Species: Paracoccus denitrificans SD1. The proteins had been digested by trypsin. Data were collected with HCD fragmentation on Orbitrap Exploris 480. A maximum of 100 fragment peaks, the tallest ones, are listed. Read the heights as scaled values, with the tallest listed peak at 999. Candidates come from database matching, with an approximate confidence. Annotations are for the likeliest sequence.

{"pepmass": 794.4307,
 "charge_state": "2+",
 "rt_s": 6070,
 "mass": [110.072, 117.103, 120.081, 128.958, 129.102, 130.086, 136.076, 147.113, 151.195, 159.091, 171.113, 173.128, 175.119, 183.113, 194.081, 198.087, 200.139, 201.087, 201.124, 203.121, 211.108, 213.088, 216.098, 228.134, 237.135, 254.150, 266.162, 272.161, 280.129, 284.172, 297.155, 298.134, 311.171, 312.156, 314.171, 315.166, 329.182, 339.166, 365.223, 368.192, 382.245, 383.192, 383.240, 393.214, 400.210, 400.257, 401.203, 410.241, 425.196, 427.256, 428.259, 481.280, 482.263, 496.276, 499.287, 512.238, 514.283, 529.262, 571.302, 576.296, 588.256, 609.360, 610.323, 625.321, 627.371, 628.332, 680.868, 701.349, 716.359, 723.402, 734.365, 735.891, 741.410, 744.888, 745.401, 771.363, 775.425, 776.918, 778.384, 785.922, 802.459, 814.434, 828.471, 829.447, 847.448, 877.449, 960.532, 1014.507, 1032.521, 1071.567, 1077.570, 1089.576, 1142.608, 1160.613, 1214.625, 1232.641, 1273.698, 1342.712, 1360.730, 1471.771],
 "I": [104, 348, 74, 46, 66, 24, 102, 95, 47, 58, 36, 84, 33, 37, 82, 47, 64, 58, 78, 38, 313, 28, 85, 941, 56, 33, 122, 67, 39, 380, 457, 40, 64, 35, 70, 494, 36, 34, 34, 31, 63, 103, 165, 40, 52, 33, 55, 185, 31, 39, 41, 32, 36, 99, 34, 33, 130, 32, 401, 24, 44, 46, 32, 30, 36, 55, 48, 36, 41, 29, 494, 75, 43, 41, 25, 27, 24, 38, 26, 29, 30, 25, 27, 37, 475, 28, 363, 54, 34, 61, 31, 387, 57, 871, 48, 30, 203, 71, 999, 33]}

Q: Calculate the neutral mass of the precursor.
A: In daltons, 1586.847, from (m/z − 1.00728) × 2.

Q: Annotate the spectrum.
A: 147.113 is y1 | 284.172 is y2 | 383.240 is y3 | 514.283 is y4 | 571.302 is y5 | 734.365 is y6 | 847.448 is y7 | 960.532 is y8 | 1089.576 is y9 | 1160.613 is y10 | 1273.698 is y11 | 1360.730 is y12 | 680.868 is y12++ | 228.134 is b2 | 315.166 is b3 | 499.287 is b5 | 628.332 is b6 | 741.410 is b7 | 129.102 is y1-H2O | 130.086 is y1-NH3 | 266.162 is y2-H2O | 1071.567 is y9-H2O | 1142.608 is y10-H2O | 1342.712 is y12-H2O | 1471.771 is y13-NH3 | 735.891 is y13-H2O++ | 211.108 is b2-NH3 | 297.155 is b3-H2O | 410.241 is b4-H2O | 481.280 is b5-H2O | 482.263 is b5-NH3 | 610.323 is b6-H2O | 723.402 is b7-H2O | 200.139 is a2 | 785.922 is parent-NH3++ | 173.128 is int SI-CO | 183.113 is int SI-H2O | 198.087 is int QS-H2O | 201.087 is int AE | 201.124 is int SI | 216.098 is int QS | 237.135 is int VH | 254.150 is int SIA-H2O | 272.161 is int SIA | 311.171 is int QSI-H2O | 314.171 is int IAE | 329.182 is int QSI | 401.203 is int SIAE | 425.196 is int GMVH | 427.256 is int IAEL | 110.072 is Imm-H | 136.076 is Imm-Y

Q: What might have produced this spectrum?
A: VQSIAELLYGMVHK - 99%

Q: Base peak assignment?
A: m/z 1360.730, ion y12, the last 12 residues (SIAELLYGMVHK), charge 1+.

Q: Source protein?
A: ATP synthase subunit a (atpB, A1B619), residues 65 to 78.

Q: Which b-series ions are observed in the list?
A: b2, b3, b5, b6 and b7.